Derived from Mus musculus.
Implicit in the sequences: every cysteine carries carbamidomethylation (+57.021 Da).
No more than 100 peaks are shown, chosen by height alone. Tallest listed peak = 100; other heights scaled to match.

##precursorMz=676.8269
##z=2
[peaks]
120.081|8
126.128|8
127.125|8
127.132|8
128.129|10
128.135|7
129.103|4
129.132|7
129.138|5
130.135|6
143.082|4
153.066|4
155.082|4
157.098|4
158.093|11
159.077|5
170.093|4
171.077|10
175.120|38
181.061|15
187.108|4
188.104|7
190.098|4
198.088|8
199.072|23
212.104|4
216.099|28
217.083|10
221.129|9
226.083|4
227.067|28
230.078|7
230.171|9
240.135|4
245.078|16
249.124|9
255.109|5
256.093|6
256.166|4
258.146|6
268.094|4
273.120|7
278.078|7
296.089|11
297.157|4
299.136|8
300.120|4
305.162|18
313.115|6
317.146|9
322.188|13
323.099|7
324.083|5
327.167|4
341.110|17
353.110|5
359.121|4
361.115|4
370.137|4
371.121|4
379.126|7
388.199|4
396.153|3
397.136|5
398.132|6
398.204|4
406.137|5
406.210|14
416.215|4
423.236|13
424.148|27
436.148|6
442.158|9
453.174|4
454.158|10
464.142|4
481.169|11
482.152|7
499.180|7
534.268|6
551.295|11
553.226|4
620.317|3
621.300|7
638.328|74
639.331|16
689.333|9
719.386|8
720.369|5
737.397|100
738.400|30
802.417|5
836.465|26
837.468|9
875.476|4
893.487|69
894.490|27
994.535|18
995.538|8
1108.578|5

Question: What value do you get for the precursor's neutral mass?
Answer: Computed: 1351.639 Da. Method: (m/z − 1.00728) × 2.

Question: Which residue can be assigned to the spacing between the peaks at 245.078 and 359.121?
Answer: Difference 114.043, in line with asparagine (N) (residue mass 114.043).

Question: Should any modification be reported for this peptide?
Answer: Yes. What should be reported: deamidation on N2.

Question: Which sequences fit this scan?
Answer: EN[Deamidated]NTGVVSQTFR - very strong, 99%

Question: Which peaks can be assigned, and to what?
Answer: 737.397 -> y6 | 638.328 -> y5 | 893.487 -> y8 | 175.120 -> y1 | 738.400 -> y6 13C | 227.067 -> b2-H2O | 216.099 -> NT internal | 894.490 -> y8 13C | 836.465 -> y7 | 994.535 -> y9 | 305.162 -> y2-NH3 | 341.110 -> b3-H2O | 639.331 -> y5 13C | 245.078 -> b2 | 406.210 -> y3-NH3 | 423.236 -> y3 | 322.188 -> y2 | 551.295 -> y4 | 158.093 -> y1-NH3 | 217.083 -> a2 | 221.129 -> TF-CO internal | 249.124 -> TF internal | 837.468 -> y7 13C | 317.146 -> SQT internal | 442.158 -> b4-H2O | 719.386 -> y6-H2O | 198.088 -> NT-H2O internal | 120.081 -> F immonium | 995.538 -> y9 13C | 299.136 -> SQT-H2O internal | 499.180 -> b5-H2O | 230.078 -> N[Deamidated]N internal | 621.300 -> y5-NH3 | 188.104 -> NT-CO internal | 273.120 -> NTG internal | 534.268 -> y4-NH3 | 258.146 -> TGV internal | 1108.578 -> y10 | 255.109 -> NTG-H2O internal | 159.077 -> TG internal | 720.369 -> y6-NH3 | 875.476 -> y8-H2O | 129.103 -> GV-CO internal | 359.121 -> b3 | 157.098 -> GV internal | 240.135 -> TGV-H2O internal | 416.215 -> VSQT internal | 187.108 -> VS internal | 256.166 -> GVV internal | 620.317 -> y5-H2O

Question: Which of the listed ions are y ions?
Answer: y1, y2, y3, y4, y5, y6, y7, y8, y9 and y10.

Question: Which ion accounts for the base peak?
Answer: m/z 737.397 is labelled y6, which refers to the last 6 residues (VSQTFR), charge 1+.

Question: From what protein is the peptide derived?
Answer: Ectonucleoside triphosphate diphosphohydrolase 3 (Entpd3, Q8BFW6), residues 80 to 91.